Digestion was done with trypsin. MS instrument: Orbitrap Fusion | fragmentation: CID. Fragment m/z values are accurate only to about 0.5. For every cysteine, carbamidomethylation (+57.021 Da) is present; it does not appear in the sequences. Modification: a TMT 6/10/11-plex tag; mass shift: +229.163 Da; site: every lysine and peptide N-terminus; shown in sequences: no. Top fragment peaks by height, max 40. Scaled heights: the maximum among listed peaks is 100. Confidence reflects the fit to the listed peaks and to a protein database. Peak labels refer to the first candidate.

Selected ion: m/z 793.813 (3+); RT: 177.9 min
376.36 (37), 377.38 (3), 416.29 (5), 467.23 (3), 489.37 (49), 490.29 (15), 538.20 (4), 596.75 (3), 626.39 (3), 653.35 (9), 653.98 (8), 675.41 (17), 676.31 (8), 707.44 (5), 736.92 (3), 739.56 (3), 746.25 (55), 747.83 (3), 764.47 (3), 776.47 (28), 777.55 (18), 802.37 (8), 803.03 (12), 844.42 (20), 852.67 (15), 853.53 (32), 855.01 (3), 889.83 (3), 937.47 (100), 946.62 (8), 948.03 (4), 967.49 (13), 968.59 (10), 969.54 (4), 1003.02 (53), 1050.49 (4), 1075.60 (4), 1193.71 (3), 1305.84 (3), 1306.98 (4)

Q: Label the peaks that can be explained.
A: 376.36 (y1), 489.37 (y2), 675.41 (y3), 776.47 (y4), 946.62 (y6), 764.47 (y11 2+), 416.29 (b1), 626.39 (b3), 739.56 (b4), 852.67 (b5), 967.49 (b6), 1305.84 (b9), 653.35 (b9 2+), 746.25 (b11 2+), 802.37 (b12 2+), 1003.02 (b15 2+), 736.92 (b11-H2O 2+), 844.42 (b13-H2O 2+ or b13-NH3 2+), 377.38 (y1 isotope), 490.29 (y2 isotope), 676.31 (y3 isotope), 777.55 (y4 isotope)

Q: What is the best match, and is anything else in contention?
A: WPLIIDPQLQGITWIK
Match confidence: very strong, 99%
Other candidates: -